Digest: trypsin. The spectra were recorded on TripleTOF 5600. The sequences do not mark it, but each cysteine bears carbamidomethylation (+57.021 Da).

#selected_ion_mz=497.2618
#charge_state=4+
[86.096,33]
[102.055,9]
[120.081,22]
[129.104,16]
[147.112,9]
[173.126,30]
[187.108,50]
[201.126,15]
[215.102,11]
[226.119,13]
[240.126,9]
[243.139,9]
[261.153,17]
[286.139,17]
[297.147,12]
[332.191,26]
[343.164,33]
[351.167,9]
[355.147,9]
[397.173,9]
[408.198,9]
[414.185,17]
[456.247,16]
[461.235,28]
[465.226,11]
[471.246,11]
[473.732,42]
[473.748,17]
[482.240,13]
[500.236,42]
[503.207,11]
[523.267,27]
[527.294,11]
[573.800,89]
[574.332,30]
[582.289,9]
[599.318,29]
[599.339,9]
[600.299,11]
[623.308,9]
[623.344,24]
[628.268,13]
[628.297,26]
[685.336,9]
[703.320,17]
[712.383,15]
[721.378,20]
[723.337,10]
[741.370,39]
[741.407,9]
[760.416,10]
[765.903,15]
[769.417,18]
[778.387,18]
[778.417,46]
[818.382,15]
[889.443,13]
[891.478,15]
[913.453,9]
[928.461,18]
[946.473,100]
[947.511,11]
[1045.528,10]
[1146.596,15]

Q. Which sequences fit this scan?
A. {"DVQIGDIVTVGECRPLSK": "99%"}

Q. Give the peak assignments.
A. 86.096 Imm-L/I | 102.055 Imm-E | 129.104 y1-H2O | 147.112 y1 | 187.108 a2 | 215.102 b2 | 286.139 int(IGD) | 343.164 b3 | 456.247 b4 | 465.226 y8-NH3 2+ | 473.748 y8 2+ | 503.207 int(GECR) | 523.267 y9 2+ | 573.800 y10 2+ | 600.299 a6 | 623.344 y11 2+ | 628.297 b6 | 741.370 b7 | 760.416 y6 | 765.903 y14 2+ | 889.443 y7 | 928.461 y8-H2O | 946.473 y8 | 1045.528 y9 | 1146.596 y10

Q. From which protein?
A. Small ribosomal subunit protein uS17 (RPS11, P62280), residues 119 to 136.

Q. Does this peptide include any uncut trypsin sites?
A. The peptide contains none.